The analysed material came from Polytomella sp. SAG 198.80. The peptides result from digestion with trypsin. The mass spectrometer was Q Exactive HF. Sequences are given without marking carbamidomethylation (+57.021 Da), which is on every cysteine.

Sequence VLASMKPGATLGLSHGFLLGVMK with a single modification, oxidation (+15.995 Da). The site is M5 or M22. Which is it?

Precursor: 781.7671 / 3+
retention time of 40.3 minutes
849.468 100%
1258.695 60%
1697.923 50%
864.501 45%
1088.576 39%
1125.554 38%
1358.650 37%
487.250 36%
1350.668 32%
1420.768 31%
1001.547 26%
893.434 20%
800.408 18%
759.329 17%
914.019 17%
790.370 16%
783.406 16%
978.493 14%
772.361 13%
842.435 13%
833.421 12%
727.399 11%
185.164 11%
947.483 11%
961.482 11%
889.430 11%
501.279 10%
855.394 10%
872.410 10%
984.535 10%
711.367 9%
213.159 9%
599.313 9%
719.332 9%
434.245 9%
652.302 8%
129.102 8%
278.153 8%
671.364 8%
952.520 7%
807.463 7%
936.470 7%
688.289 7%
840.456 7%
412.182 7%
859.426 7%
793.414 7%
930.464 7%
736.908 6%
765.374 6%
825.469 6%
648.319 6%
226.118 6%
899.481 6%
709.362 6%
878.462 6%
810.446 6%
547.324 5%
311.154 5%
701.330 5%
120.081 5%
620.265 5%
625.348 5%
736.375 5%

The modification lies on M5, hence VLASM(ox)KPGATLGLSHGFLLGVMK. What is seen for y17++ at 849.468, y12 at 1258.695 and y17 at 1697.923 fits M5 and does not fit M22.

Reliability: confident
Matched peaks:
| m/z | ion |
|---|---|
| 849.47 | y17++ |
| 1258.70 | y12 |
| 1697.92 | y17 |
| 864.50 | y8 |
| 1088.58 | y10 |
| 1001.55 | y9 |
| 783.41 | b8-NH3 |
| 842.44 | b17++ |
| 833.42 | b17-H2O++ |
| 185.16 | a2 |
| 501.28 | y9++ |
| 984.54 | y9-NH3 |
| 213.16 | b2 |
| 434.25 | y4 |
| 129.10 | y1-H2O |
| 278.15 | y2 |
| 807.46 | y7 |
| 840.46 | y17-H2O++ |
| 736.91 | y14++ |
| 226.12 | int PGA |
| 547.32 | y5 |
| 120.08 | imm F |